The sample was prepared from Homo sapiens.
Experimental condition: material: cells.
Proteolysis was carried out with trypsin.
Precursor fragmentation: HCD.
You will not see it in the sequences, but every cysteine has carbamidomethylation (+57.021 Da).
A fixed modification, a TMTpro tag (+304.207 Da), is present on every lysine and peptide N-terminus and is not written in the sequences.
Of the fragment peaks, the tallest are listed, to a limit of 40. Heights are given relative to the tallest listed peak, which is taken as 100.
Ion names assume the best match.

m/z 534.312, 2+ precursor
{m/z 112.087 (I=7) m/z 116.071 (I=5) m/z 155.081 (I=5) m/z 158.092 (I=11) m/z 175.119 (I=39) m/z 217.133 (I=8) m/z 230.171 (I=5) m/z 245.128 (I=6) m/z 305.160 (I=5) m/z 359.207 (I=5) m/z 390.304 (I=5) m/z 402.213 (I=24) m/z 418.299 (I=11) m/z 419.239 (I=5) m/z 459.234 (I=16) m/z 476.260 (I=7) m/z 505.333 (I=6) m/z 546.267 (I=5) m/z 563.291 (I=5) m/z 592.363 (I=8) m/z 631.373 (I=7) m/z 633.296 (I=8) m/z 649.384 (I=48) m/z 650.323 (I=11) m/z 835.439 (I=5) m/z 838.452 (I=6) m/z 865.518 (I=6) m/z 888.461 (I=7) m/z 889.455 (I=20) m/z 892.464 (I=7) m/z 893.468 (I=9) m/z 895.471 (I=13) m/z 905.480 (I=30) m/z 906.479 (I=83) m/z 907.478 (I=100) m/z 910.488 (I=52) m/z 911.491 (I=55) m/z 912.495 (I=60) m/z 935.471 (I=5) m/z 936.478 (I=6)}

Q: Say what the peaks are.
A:
mz,ion
112.087,Imm-R-NH3
158.092,y1-NH3
175.119,y1
305.160,y2-NH3
390.304,a1
402.213,y3-NH3
418.299,b1
419.239,y3
459.234,y4-NH3
476.260,y4
505.333,b2
546.267,y5-NH3
563.291,y5
592.363,b3
631.373,b4-H2O
633.296,y6-NH3
649.384,b4
650.323,y6

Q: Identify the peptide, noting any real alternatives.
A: LSSGPFR
Estimated probability: 0.99
Runners-up: -

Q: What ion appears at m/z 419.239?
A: m/z 419.239 is labelled y3, which refers to the last 3 residues (PFR), charge 1+.